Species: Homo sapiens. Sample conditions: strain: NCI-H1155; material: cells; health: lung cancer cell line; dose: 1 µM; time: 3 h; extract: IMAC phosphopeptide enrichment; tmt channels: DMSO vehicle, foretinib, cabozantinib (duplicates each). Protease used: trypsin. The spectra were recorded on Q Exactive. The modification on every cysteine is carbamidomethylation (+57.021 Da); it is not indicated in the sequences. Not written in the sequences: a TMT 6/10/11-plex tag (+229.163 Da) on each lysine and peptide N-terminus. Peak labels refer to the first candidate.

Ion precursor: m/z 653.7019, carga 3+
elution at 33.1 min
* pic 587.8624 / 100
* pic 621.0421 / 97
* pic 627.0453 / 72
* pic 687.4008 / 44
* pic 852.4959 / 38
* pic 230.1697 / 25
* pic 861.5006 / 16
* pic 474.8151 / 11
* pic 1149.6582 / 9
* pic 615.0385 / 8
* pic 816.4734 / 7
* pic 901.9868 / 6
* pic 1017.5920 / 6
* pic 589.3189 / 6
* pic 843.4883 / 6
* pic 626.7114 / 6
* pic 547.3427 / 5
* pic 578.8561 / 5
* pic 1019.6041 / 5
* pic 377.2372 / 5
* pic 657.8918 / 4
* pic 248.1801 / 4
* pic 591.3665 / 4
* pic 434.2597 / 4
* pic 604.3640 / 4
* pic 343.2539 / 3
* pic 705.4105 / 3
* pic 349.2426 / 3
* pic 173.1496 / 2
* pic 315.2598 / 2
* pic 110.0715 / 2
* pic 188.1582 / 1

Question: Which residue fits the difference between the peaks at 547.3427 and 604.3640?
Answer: Taking the difference yields 57.0213, in agreement with glycine (G), residue mass 57.0215.

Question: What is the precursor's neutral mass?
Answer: The calculation (m/z − 1.00728) × 3 returns 1958.084 Da.

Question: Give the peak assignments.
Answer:
- 591.3665: y3 +NTK
- 474.8151: y4(2+) +K
- 587.8624: y6(2+) +PE
- 377.2372: b1 +F
- 434.2597: b2 +G
- 547.3427: b3 +L
- 604.3640: b4 +G
- 578.8561: y6-H2O(2+)
- 657.8918: y8-H3PO4(2+)
- 687.4008: b5-H3PO4
- 349.2426: a1
- 621.0421: parent-H3PO4(3+)
- 230.1697: intact tag

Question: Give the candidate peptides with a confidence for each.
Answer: FGLGT(+79.97)PEKNTK
Probability correct: 99%

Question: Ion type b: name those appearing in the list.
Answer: b1, b2, b3 and b4.

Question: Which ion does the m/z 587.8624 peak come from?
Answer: At m/z 587.8624 the ion is y6(2+), which denotes the last 6 residues (PEKNTK), charge 2+.